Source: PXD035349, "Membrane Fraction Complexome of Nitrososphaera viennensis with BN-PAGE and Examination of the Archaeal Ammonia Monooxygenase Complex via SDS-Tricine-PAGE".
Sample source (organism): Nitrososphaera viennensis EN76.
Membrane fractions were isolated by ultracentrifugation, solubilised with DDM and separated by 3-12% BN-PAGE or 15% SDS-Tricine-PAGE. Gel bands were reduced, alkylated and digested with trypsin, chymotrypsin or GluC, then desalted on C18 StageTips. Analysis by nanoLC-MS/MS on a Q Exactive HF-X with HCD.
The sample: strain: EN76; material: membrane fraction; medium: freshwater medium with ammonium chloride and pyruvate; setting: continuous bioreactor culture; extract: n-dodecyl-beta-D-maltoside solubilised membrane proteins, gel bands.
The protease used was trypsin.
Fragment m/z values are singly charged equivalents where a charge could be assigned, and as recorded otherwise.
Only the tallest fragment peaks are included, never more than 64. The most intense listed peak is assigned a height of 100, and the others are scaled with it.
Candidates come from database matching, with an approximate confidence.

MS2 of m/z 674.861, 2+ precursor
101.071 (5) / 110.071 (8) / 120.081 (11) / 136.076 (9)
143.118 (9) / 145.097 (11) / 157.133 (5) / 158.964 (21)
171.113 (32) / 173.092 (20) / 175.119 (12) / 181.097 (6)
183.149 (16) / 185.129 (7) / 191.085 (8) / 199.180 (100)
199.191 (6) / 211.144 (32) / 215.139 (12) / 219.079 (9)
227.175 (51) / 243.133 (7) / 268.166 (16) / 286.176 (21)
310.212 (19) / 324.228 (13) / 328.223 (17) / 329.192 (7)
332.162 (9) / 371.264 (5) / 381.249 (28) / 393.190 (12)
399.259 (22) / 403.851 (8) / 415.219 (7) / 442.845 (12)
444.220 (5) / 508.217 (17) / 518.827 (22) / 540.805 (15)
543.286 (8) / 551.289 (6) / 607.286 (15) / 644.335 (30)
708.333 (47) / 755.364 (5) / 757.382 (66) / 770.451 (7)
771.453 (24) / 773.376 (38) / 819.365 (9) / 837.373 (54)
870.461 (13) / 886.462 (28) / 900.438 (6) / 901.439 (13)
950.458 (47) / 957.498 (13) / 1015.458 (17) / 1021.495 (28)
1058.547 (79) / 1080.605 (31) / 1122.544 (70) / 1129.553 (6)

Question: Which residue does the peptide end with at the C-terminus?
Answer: Arginine (R).

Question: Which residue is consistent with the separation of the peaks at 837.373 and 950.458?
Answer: That is a gap of 113.085, so it matches leucine or isoleucine (L/I) (residue mass 113.084).

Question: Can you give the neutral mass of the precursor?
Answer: That works out to 1347.707 Da: (m/z − 1.00728) × 2.

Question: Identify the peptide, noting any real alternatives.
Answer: IITALETVDM[Oxidation]AR - 0.99

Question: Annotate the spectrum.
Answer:
* 145.097 = int TA-CO
* 157.133 = int AL-CO
* 173.092 = int TA
* 175.119 = y1
* 185.129 = int AL
* 191.085 = int M[Oxidation]A-CO
* 199.180 = a2
* 215.139 = int IT
* 219.079 = int M[Oxidation]A
* 227.175 = b2
* 243.133 = int LE
* 268.166 = int ITA-H2O
* 286.176 = int ITA
* 310.212 = b3-H2O
* 328.223 = b3
* 329.192 = y3-CH4SO
* 371.264 = a4
* 381.249 = b4-H2O
* 393.190 = y3
* 399.259 = b4
* 415.219 = int TALE
* 444.220 = y4-CH4SO
* 508.217 = y4
* 543.286 = y5-CH4SO
* 607.286 = y5
* 644.335 = y6-CH4SO
* 708.333 = y6
* 773.376 = y7-CH4SO
* 819.365 = y7-H2O
* 837.373 = y7
* 886.462 = y8-CH4SO
* 950.458 = y8
* 957.498 = y9-CH4SO
* 1021.495 = y9
* 1058.547 = y10-CH4SO
* 1122.544 = y10

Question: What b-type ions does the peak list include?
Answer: b2, b3 and b4.

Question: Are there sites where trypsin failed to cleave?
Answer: There are none.

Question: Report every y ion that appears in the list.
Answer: y1, y3, y4, y5, y6, y7, y8, y9 and y10.